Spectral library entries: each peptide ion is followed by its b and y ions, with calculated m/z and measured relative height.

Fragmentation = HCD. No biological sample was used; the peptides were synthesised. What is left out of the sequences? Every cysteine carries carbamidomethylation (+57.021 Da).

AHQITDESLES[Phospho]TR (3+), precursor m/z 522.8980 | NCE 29
[175.119, 21.0] [y1] [209.103, 36.0] [b2] [276.150, 8.0] [b5²⁺] [337.162, 56.0] [b3] [343.149, 21.0] [y5²⁺]
[441.701, 12.0] [b8²⁺] [443.165, 34.0] [y3] [450.246, 45.0] [b4] [551.294, 20.0] [b5] [572.208, 100.0] [y4]
[666.321, 49.0] [b6] [685.292, 46.0] [y5] [772.324, 37.0] [y6] [795.363, 46.0] [b7] [882.395, 58.0] [b8]
[995.479, 5.0] [b9]

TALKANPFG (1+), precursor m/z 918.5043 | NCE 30
[173.092, 14.0] [b2] [286.176, 16.0] [b3] [320.160, 39.0] [y3] [414.271, 22.0] [b4] [434.203, 15.0] [y4]
[485.308, 58.0] [b5] [599.351, 100.0] [b6] [633.336, 25.0] [y6] [746.420, 12.0] [y7]

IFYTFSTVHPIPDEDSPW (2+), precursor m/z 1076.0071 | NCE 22
[205.097, 4.0] [y1] [261.160, 9.0] [b2] [302.150, 100.0] [y2] [389.182, 11.0] [y3] [424.223, 5.0] [b3]
[525.271, 6.0] [b4] [672.339, 3.0] [b5] [824.406, 2.0] [b14²⁺] [845.331, 34.0] [y7] [925.436, 3.0] [b16²⁺]
[945.931, 8.0] [y16²⁺] [959.487, 2.0] [b8] [973.962, 5.0] [b17²⁺] [1096.546, 6.0] [b9] [1192.527, 9.0] [y10]
[1291.595, 2.0] [y11] [1306.683, 27.0] [b11] [1392.643, 4.0] [y12] [1479.675, 9.0] [y13] [1626.743, 2.0] [y14]
[1762.832, 3.0] [b15] [1849.864, 18.0] [b16]

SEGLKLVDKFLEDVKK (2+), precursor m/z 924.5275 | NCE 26
[147.113, 16.0] [y1] [274.103, 30.0] [b3] [275.208, 30.0] [y2] [374.276, 35.0] [y3] [489.303, 14.0] [y4]
[618.346, 14.0] [y5] [628.366, 28.0] [b6] [727.435, 33.0] [b7] [731.430, 41.0] [y6] [737.893, 24.0] [b13²⁺]
[787.427, 42.0] [b14²⁺] [816.490, 50.0] [y14²⁺] [842.462, 39.0] [b8] [851.475, 100.0] [b15²⁺] [970.557, 15.0] [b9]
[1006.593, 25.0] [y8] [1121.620, 18.0] [y9] [1220.688, 35.0] [y10] [1333.773, 31.0] [y11] [1474.779, 20.0] [b13]
[1573.847, 16.0] [b14]

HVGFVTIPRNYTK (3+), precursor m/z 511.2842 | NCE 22
[237.135, 33.3] [b2] [648.359, 100.0] [y11²⁺] [693.370, 16.7] [b12²⁺] [697.893, 33.3] [y12²⁺]

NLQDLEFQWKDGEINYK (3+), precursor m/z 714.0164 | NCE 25
[147.113, 1.0] [y1] [228.134, 20.0] [b2] [310.176, 3.0] [y2] [356.193, 7.0] [b3] [424.219, 4.0] [y3]
[471.220, 2.0] [b4] [483.748, 1.0] [y8²⁺] [537.303, 1.0] [y4] [576.788, 4.0] [y9²⁺] [640.817, 3.0] [y10²⁺]
[714.351, 30.0] [y11²⁺] [723.367, 3.0] [y6] [778.873, 16.0] [y12²⁺] [835.415, 19.0] [y13²⁺] [838.394, 8.0] [y7]
[892.928, 66.0] [y14²⁺] [956.957, 100.0] [y15²⁺] [966.489, 3.0] [y8] [1013.499, 1.0] [y16²⁺] [1152.568, 5.0] [y9]
[1427.695, 1.0] [y11]

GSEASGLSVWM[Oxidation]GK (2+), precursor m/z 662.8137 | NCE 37
[145.061, 44.8] [b2] [147.113, 13.8] [y1] [204.134, 39.1] [y2] [274.103, 44.8] [b3] [345.140, 12.6] [b4]
[351.170, 82.8] [y3] [432.173, 4.6] [b5] [489.194, 2.3] [b6] [537.249, 100.0] [y4] [636.317, 25.3] [y5]
[723.349, 64.4] [y6] [836.433, 13.8] [y7] [893.455, 33.3] [y8] [980.487, 33.3] [y9] [1051.524, 11.5] [y10]

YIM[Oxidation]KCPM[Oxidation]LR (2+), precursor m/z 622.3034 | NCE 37
[175.119, 60.3] [y1] [277.155, 58.9] [b2] [410.712, 11.0] [y6²⁺] [424.190, 19.2] [b3] [484.230, 34.3] [y7²⁺]
[532.291, 100.0] [y4] [540.772, 16.4] [y8²⁺] [692.322, 90.4] [y5] [820.417, 52.1] [y6] [967.452, 17.8] [y7]

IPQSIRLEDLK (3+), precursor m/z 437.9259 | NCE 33
[147.113, 67.0] [y1] [211.144, 3.2] [b2] [260.197, 100.0] [y2] [348.214, 2.1] [b6²⁺] [375.224, 4.3] [y3]
[426.235, 2.1] [b4] [487.287, 12.8] [y8²⁺] [504.266, 3.2] [y4] [526.790, 5.3] [b9²⁺] [551.317, 25.5] [y9²⁺]
[583.332, 2.1] [b10²⁺] [599.843, 57.5] [y10²⁺] [617.350, 2.1] [y5] [773.452, 4.3] [y6] [886.536, 3.2] [y7]
[973.568, 29.8] [y8] [1052.573, 12.8] [b9] [1101.626, 13.8] [y9]

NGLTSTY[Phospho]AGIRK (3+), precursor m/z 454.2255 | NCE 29
[147.113, 16.0] [y1] [172.072, 38.0] [b2] [237.163, 2.0] [y4²⁺] [272.682, 3.0] [y5²⁺] [285.156, 24.0] [b3]
[303.214, 41.0] [y2] [394.197, 10.0] [y6²⁺] [416.298, 2.0] [y3] [444.721, 48.0] [y7²⁺] [473.319, 25.0] [y4]
[488.237, 82.0] [y8²⁺] [538.760, 100.0] [y9²⁺] [544.357, 33.0] [y5] [595.302, 11.0] [y10²⁺] [623.813, 15.0] [y11²⁺]
[787.386, 26.0] [y6] [888.434, 23.0] [y7] [975.466, 14.0] [y8] [1076.514, 3.0] [y9]

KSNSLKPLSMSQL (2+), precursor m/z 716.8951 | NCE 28
[132.102, 6.0] [y1] [216.134, 9.0] [b2] [260.160, 28.0] [y2] [347.193, 27.0] [y3] [417.209, 5.0] [b4]
[530.293, 48.0] [b5] [543.802, 11.0] [b10²⁺] [565.265, 9.0] [y5] [587.318, 23.0] [b11²⁺] [651.348, 100.0] [b12²⁺]
[658.388, 100.0] [b6] [678.349, 2.0] [y6] [775.402, 74.0] [y7] [868.525, 22.0] [b8] [903.497, 16.0] [y8]
[955.557, 13.0] [b9] [1016.581, 5.0] [y9] [1086.598, 27.0] [b10] [1103.613, 5.0] [y10] [1173.630, 26.0] [b11]
[1217.656, 6.0] [y11] [1301.688, 2.0] [b12] [1304.688, 15.0] [y12]

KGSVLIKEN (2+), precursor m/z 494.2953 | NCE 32
[133.061, 47.9] [y1] [186.124, 29.2] [b2] [262.103, 16.7] [y2] [273.156, 10.4] [b3] [358.221, 6.2] [y6²⁺]
[372.224, 18.8] [b4] [390.198, 100.0] [y3] [428.269, 27.1] [b8²⁺] [485.308, 62.5] [b5] [503.282, 41.7] [y4]
[598.392, 81.2] [b6] [616.366, 37.5] [y5] [715.435, 6.2] [y6] [726.487, 22.9] [b7] [802.467, 16.7] [y7]
[855.530, 14.6] [b8] [859.488, 54.2] [y8]